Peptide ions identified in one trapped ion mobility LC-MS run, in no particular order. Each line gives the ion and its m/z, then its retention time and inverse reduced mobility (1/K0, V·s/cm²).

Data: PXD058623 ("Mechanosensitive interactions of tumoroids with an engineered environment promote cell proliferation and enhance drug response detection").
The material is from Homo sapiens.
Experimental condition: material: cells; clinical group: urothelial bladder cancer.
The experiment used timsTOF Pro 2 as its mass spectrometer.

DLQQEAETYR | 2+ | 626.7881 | 18.2 min | 0.892
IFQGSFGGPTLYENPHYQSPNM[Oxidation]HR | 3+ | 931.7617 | 26.0 min | 1.004
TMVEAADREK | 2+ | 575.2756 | 7.3 min | 0.877
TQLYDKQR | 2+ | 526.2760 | 6.8 min | 0.846
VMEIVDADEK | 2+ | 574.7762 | 18.8 min | 0.881
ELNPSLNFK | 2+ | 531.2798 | 24.8 min | 0.807
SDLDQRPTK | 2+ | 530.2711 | 6.1 min | 0.820
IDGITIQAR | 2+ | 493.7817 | 21.1 min | 0.806
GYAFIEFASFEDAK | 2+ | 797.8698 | 39.4 min | 1.016
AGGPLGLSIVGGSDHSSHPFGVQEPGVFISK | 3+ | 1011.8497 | 34.8 min | 1.140
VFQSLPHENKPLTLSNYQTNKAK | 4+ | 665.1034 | 19.4 min | 0.926
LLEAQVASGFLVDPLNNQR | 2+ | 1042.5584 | 39.3 min | 1.173
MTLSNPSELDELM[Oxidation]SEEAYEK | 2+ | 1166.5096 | 31.7 min | 1.215
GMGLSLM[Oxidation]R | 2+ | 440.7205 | 20.8 min | 0.769
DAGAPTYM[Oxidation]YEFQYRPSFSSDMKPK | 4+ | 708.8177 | 29.1 min | 0.921
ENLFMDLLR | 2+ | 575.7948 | 42.0 min | 0.868
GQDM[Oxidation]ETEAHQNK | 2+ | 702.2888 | 4.1 min | 0.937
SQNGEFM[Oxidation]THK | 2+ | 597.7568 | 6.0 min | 0.861
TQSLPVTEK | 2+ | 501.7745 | 12.1 min | 0.797
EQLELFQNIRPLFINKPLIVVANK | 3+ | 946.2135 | 41.1 min | 1.048
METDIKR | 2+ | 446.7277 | 6.9 min | 0.759
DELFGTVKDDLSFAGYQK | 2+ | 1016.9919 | 35.7 min | 1.224
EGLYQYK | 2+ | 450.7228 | 14.5 min | 0.777
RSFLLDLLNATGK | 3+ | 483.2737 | 39.9 min | 0.784
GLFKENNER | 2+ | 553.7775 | 9.7 min | 0.852
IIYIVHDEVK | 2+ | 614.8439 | 20.4 min | 0.929
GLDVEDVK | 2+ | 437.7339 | 16.4 min | 0.779
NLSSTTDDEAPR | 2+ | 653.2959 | 9.4 min | 0.866
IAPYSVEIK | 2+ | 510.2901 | 22.5 min | 0.831
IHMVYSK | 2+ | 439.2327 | 10.4 min | 0.776
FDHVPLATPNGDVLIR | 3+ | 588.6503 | 31.2 min | 0.810
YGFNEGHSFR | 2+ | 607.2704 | 15.2 min | 0.889
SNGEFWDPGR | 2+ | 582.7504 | 24.8 min | 0.824
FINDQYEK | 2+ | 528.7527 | 13.1 min | 0.835
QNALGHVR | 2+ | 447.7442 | 7.0 min | 0.784
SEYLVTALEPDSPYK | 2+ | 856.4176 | 32.9 min | 1.060
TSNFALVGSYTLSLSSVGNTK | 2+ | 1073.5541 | 37.8 min | 1.214
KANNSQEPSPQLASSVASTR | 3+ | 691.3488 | 14.8 min | 0.846
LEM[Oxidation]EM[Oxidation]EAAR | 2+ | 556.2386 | 6.7 min | 0.837
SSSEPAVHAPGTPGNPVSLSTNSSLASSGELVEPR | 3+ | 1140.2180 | 29.9 min | 1.091
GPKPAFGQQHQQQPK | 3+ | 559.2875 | 6.7 min | 0.853
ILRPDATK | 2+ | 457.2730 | 7.8 min | 0.814
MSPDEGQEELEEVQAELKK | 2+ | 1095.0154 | 32.4 min | 1.177
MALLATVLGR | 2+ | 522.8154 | 37.6 min | 0.837
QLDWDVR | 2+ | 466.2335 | 24.3 min | 0.800
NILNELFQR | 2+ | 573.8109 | 39.0 min | 0.864
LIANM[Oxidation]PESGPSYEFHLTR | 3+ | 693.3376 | 26.9 min | 0.857
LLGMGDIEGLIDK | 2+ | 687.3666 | 40.3 min | 0.957
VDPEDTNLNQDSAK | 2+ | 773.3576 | 11.9 min | 0.959
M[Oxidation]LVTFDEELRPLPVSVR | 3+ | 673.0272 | 34.6 min | 0.896